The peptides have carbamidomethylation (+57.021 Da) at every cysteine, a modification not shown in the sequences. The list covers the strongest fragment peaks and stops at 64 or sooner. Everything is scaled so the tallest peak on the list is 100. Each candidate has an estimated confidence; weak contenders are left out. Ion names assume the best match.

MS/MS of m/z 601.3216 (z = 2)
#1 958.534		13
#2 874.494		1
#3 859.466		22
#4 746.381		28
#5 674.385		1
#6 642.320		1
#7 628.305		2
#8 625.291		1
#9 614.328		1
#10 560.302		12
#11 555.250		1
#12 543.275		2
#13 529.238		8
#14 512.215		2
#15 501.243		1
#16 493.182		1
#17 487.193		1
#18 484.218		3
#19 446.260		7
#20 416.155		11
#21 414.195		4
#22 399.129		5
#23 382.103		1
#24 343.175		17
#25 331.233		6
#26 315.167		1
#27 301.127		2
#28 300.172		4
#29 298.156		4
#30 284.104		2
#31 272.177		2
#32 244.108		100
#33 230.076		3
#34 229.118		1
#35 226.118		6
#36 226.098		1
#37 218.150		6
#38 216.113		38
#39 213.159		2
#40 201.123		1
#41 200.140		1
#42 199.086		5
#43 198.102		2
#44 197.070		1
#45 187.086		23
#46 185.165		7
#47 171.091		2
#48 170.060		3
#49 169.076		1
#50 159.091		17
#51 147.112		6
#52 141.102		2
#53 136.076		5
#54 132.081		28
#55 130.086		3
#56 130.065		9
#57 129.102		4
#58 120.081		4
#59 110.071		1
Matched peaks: 129.10 (y1-H2O) | 130.09 (y1-NH3) | 147.11 (y1) | 159.09 (W immonium) | 185.17 (int(VL-CO)) | 200.14 (y2-H2O) | 201.12 (y2-NH3) | 213.16 (int(VL)) | 216.11 (a2) | 218.15 (y2) | 226.10 (b2-H2O) | 229.12 (int(DL)) | 230.08 (int(ND)) | 244.11 (b2) | 272.18 (int(LW-CO)) | 300.17 (int(LW)) | 301.13 (int(WN)) | 331.23 (y3) | 343.18 (b3) | 414.20 (int(NDLA)) | 416.16 (int(WND)) | 446.26 (y4) | 529.24 (int(LWND)) | 543.28 (y5-NH3) | 560.30 (y5) | 746.38 (y6) | 859.47 (y7) | 958.53 (y8)
Proposed peptide: GWVLWNDLAK
Probability correct: 0.99
Modified residues: none
Molecular formula: C58H84N14O14
Monoisotopic mass: 1200.6291 Da
Intensity explained: 73%
Measured neutral mass: 1200.629 Da

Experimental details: The protein sample was treated with trypsin for digestion. Spectra from Q Exactive. Charge deconvolution was applied to those fragments whose charge was readable.